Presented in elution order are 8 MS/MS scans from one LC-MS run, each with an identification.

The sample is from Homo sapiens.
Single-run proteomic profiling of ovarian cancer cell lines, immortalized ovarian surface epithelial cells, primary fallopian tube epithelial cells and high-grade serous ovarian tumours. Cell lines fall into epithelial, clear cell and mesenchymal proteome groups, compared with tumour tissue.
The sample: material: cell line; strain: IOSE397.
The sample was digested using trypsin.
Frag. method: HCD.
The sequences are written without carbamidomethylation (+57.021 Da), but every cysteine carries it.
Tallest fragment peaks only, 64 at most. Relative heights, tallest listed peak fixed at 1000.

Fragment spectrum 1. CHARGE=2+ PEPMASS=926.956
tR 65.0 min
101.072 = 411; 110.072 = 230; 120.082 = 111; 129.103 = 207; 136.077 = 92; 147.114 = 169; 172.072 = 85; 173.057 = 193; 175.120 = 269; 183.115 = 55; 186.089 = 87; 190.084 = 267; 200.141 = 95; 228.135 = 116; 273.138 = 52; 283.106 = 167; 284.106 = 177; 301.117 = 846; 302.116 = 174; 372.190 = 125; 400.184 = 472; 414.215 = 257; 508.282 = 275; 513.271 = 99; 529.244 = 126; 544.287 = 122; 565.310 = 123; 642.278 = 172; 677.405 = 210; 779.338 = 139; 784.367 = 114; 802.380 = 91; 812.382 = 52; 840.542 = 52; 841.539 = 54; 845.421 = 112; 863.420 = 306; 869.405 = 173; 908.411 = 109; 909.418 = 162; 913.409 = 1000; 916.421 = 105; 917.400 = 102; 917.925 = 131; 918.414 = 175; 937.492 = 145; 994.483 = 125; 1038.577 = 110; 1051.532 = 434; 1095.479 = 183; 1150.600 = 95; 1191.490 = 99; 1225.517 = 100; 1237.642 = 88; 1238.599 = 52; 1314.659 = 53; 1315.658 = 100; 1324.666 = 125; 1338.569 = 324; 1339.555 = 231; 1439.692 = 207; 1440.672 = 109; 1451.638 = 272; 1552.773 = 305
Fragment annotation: 1051.532 y13; 1552.773 y18; 175.120 y1; 414.215 b3; 110.072 Imm-H; 1439.692 y17; 937.492 y11; 529.244 b4; 1324.666 y16; 544.287 y6; 784.367 b7-18; 845.421 y19(2+); 916.421 b9; 1150.600 y14; 136.077 Imm-Y; 802.380 b7; 1237.642 y15; 1238.599 b13; 273.138 a2
Best hit: YHLDSSVGGPGPAAGPGGTR
Confidence in the match: 0.99
Other contenders: none close

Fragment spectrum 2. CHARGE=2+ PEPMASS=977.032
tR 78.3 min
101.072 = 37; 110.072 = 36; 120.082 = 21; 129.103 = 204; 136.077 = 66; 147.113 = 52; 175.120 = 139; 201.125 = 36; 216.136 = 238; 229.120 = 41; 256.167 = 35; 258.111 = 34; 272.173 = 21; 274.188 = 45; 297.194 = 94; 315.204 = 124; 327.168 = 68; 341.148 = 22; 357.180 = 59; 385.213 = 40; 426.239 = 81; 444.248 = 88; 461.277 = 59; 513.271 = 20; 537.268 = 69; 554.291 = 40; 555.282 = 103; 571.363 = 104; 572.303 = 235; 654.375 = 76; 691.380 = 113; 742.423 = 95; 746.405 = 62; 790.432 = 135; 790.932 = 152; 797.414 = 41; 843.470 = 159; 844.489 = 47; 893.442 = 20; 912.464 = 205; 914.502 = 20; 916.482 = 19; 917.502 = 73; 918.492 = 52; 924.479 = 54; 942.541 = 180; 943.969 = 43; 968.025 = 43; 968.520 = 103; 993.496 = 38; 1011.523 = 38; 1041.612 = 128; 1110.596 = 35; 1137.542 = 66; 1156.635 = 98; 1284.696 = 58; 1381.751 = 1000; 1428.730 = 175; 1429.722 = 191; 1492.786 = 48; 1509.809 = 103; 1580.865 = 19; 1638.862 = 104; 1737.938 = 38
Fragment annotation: 1381.751 y13; 216.136 b2; 572.303 b5; 942.541 y9; 843.470 y8; 175.120 y1; 1041.612 y10; 315.204 b3; 691.380 y13(2+); 571.363 y5; 1638.862 y15; 555.282 b5-17; 1509.809 y14; 968.520 parent-17(2+); 1156.635 y11; 742.423 y7; 297.194 b3-18; 444.248 b4; 426.239 b4-18; 746.405 y14-18(2+); 357.180 VEQ internal; 1284.696 y12; 1492.786 y14-17; 274.188 y2; 968.025 parent-18(2+); 229.120 VE internal; 797.414 b7; 554.291 b5-18; 1737.938 y16; 993.496 b9-18; 1011.523 b9; 101.072 Imm-Q; 201.125 VT internal; 1110.596 b10; 258.111 EQ internal; 341.148 PQD internal
Best hit: SKVEQPQDVVTGNPTVVR
Confidence in the match: 0.99
Other contenders: none close

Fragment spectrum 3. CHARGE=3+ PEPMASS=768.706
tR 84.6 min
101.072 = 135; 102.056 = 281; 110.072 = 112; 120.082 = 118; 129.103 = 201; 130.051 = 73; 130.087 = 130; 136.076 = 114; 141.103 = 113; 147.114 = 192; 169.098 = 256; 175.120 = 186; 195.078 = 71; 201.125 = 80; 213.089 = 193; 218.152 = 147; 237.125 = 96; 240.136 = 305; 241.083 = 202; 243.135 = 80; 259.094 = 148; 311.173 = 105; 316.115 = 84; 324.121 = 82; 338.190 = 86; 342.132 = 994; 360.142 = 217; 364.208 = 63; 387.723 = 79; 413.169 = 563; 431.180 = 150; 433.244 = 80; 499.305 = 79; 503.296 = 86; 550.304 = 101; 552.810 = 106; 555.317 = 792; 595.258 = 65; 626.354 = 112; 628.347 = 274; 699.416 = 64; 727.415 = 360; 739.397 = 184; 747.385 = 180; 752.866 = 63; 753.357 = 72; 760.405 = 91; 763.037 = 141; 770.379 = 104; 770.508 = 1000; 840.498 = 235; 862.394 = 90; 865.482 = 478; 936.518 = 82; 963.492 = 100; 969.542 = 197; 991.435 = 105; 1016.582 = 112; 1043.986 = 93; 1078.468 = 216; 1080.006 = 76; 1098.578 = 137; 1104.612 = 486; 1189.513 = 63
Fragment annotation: 727.415 b6; 102.056 Imm-E; 628.347 b5; 840.498 b7; 1078.468 y9; 129.103 y1-18; 969.542 b8; 147.114 y1; 218.152 y2; 763.037 parent-17(3+); 1098.578 b9; 101.072 Imm-Q; 130.087 y1-17; 991.435 y8; 770.379 b13-18(2+); 1043.986 b17(2+); 862.394 y7; 503.296 y4; 201.125 y2-17; 499.305 b4; 595.258 y10-17(2+); 699.416 a6; 364.208 b6(2+); 1189.513 y10-17
Best hit: RTIQEVLEEQSEDEDREAK
Confidence in the match: 0.99
Other contenders: none close

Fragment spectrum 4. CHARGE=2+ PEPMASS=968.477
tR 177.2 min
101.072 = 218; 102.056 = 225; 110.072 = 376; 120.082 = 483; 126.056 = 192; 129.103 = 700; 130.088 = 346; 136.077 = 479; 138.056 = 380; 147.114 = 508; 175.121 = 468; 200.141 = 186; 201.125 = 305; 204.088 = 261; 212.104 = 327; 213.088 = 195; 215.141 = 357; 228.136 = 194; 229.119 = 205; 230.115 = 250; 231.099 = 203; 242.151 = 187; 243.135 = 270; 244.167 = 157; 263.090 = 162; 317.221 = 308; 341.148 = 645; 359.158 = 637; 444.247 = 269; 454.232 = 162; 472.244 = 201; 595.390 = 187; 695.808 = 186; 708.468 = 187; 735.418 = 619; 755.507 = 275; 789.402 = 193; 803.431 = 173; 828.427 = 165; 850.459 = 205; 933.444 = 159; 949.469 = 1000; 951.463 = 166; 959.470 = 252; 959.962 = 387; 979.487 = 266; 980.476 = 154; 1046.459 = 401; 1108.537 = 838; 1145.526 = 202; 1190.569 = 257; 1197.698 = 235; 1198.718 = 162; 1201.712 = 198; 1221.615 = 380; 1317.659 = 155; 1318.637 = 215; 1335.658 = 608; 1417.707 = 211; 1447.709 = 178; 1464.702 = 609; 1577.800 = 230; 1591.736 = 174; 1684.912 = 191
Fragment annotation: 1108.537 y9; 129.103 y1-18; 341.148 b4-18; 359.158 b4; 735.418 y6; 1464.702 y12; 1335.658 y11; 147.114 y1; 120.082 Imm-F; 959.962 parent-17(2+); 1221.615 y10; 215.141 Q(+0.98)I-28 internal; 130.088 y1-17; 212.104 b3-18; 317.221 y3; 243.135 Q(+0.98)I internal; 444.247 a5; 979.487 y8; 959.470 parent-18(2+); 230.115 b3; 1577.800 y13; 102.056 Imm-E; 101.072 a2; 1318.637 y11-17; 850.459 y7; 231.099 TQ(+0.98) internal; 472.244 b5; 213.088 TQ(+0.98)-18 internal; 228.136 NI internal; 789.402 y13(2+); 200.141 NI-28 internal; 828.427 b8; 454.232 b5-18; 1317.659 y11-18
Best hit: AGTQ(+0.98)IENIEEDFRDGLK
Confidence in the match: 0.99
Other contenders: none close

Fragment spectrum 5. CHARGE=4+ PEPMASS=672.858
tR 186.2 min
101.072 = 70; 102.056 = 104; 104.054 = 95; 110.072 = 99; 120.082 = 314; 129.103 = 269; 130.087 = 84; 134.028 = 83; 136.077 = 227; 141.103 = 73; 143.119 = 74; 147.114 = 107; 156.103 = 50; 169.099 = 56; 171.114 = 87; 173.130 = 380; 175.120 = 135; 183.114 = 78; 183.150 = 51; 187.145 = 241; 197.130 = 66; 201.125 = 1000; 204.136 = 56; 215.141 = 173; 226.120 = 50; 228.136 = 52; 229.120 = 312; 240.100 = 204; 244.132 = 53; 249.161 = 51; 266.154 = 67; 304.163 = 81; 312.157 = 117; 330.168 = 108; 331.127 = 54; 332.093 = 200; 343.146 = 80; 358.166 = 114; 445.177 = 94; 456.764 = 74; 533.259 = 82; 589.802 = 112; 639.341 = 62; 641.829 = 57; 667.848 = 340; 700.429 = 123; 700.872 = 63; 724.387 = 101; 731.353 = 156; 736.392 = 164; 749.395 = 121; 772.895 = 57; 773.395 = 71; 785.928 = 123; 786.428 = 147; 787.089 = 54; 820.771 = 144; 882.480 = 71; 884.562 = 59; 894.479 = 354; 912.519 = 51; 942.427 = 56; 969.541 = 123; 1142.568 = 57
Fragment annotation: 201.125 a2; 894.479 y17(2+); 667.848 y12(2+); 120.082 Imm-F; 229.120 b2; 187.145 IT-28 internal; 215.141 IT internal; 820.771 y23(3+); 175.120 y1; 749.395 y21(3+); 312.157 b3-18; 589.802 y10(2+); 330.168 b3; 102.056 Imm-E; 724.387 y13(2+); 171.114 IG internal; 533.259 y9(2+); 143.119 IG-28 internal; 141.103 PA-28 internal; 266.154 y4(2+); 197.130 IT-18 internal; 639.341 y11(2+); 169.099 PA internal; 331.127 TND internal; 787.089 y22(3+); 244.132 DK internal
Best hit: DITLTNDKPATAIGVIGNFTDAERR
Confidence in the match: 0.90
Other contenders: none close

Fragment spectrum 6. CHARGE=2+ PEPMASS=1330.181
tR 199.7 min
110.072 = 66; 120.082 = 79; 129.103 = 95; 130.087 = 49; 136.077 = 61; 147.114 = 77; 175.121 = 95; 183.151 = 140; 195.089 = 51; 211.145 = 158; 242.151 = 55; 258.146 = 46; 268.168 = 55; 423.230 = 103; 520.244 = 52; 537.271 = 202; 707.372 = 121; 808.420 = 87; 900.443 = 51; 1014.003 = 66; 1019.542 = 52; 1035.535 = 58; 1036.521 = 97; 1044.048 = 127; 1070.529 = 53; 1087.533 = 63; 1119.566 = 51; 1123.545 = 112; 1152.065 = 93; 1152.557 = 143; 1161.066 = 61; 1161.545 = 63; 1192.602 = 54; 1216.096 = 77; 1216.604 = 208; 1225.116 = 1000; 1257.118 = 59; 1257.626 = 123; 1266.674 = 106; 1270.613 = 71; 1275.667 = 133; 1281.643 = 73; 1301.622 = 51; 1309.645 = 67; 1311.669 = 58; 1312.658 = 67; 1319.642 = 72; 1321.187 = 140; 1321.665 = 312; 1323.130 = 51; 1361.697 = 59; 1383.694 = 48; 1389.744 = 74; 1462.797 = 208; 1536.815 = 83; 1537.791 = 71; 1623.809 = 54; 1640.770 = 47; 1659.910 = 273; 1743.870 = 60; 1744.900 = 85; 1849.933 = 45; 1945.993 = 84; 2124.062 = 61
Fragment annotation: 1225.116 y22(2+); 1321.665 parent-17(2+); 1216.604 y22-17(2+); 537.271 y4; 211.145 b2; 1321.187 parent-18(2+); 183.151 a2; 1257.626 b23(2+) 13C; 707.372 y6; 1123.545 y11; 423.230 y3; 1036.521 y10; 129.103 y1-18; 808.420 y7; 1536.815 b13; 120.082 Imm-F; 147.114 y1; 1216.096 y22-18(2+); 1389.744 b12; 1281.643 y23(2+); 1270.613 y12; 1257.118 b23(2+); 1192.602 b22(2+); 1623.809 b14; 520.244 y4-17; 1019.542 b9; 130.087 y1-17; 1383.694 y13; 1640.770 y15; 258.146 y2-18
Best hit: PLPPSERLEQELFSGGNTGINFEK
Confidence in the match: 0.99
Other contenders: none close

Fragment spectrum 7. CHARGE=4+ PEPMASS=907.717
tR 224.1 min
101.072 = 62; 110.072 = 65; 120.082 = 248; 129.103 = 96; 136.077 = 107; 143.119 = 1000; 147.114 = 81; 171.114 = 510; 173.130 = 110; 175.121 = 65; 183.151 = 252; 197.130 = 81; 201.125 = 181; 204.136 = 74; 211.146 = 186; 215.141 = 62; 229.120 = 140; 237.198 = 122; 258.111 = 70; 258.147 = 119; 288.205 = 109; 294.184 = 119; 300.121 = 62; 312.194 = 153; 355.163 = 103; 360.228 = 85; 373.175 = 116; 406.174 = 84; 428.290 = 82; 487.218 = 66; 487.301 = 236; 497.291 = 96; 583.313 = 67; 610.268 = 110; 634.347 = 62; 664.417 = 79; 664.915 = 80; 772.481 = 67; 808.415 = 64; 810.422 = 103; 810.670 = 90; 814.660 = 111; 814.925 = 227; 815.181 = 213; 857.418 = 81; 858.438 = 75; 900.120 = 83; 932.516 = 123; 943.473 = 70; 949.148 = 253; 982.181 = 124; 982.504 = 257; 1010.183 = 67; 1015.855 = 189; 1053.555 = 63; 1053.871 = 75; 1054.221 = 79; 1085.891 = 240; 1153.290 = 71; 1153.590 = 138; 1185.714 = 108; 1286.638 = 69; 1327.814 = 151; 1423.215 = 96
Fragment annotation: 143.119 a2; 171.114 b2; 949.148 y27(3+); 183.151 PL-28 internal; 120.082 Imm-F; 1085.891 y31(3+); 1015.855 y29(3+); 211.146 PL internal; 201.125 IS internal; 312.194 PLT internal; 294.184 PLT-18 internal; 258.147 b3; 373.175 b4; 173.130 IS-28 internal; 355.163 b4-18; 1423.215 y27(2+); 497.291 y5; 129.103 y1-18; 360.228 y4; 900.120 y26(3+); 147.114 y1; 197.130 LT-18 internal; 858.438 y8; 204.136 y2; 258.111 EQ internal; 1286.638 y13; 583.313 b6; 110.072 Imm-H; 1053.555 y30(3+); 101.072 Imm-Q; 300.121 SDP internal; 634.347 y6; 215.141 LT internal
Best hit: GISDPLTVFEQTEAAAREEILANGGSLSHHHGVGK
Confidence in the match: 0.90
Other contenders: none close

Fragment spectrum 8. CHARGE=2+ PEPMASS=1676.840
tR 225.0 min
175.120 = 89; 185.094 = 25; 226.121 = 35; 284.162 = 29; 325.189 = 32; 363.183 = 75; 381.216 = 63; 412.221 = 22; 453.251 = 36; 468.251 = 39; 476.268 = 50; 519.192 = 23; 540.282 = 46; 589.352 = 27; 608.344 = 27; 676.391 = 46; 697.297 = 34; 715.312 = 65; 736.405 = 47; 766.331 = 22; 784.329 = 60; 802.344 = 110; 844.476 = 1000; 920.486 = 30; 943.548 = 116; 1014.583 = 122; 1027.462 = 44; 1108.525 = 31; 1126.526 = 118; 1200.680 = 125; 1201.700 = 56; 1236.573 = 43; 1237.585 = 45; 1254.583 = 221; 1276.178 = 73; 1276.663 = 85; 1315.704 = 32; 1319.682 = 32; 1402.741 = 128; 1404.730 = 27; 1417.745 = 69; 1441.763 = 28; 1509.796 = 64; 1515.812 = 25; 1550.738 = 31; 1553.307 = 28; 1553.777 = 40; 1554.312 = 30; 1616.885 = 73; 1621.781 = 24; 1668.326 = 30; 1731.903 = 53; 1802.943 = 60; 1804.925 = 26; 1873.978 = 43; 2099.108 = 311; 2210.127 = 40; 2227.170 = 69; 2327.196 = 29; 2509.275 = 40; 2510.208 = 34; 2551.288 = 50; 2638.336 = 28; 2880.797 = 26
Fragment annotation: 844.476 y8; 2099.108 y21; 1254.583 b12; 1402.741 y14; 1200.680 y12; 1014.583 y10; 1126.526 b11; 943.548 y9; 802.344 b8; 175.120 y1; 363.183 y3; 1616.885 y16; 1276.178 y25(2+); 2227.170 y22; 1417.745 y28(2+); 715.312 b7; 1509.796 y30(2+); 381.216 PSPV internal; 784.329 b8-18; 1802.943 y18; 1731.903 y17; 476.268 y4; 676.391 y6; 1237.585 b12-18 13C; 1027.462 b10; 1236.573 b12-18; 1873.978 y19; 2210.127 y22-17; 468.251 PSPVS internal; 453.251 PQVQ internal; 226.121 PQ internal; 697.297 b7-18; 325.189 PQV internal; 1315.704 y13; 1319.682 y26(2+); 1108.525 b11-18; 1550.738 b15; 1668.326 parent-17(2+); 284.162 SPV internal; 1553.307 y31(2+); 2638.336 y26; 589.352 y5; 608.344 PVSPQV internal; 185.094 SP internal; 1515.812 y15; 1621.781 b16; 519.192 b5; 412.221 VSPQ internal
Best hit: SCSPSPVSPQVQPQAADTISDSVAVPASLLGMR
Confidence in the match: 0.99
Other contenders: none close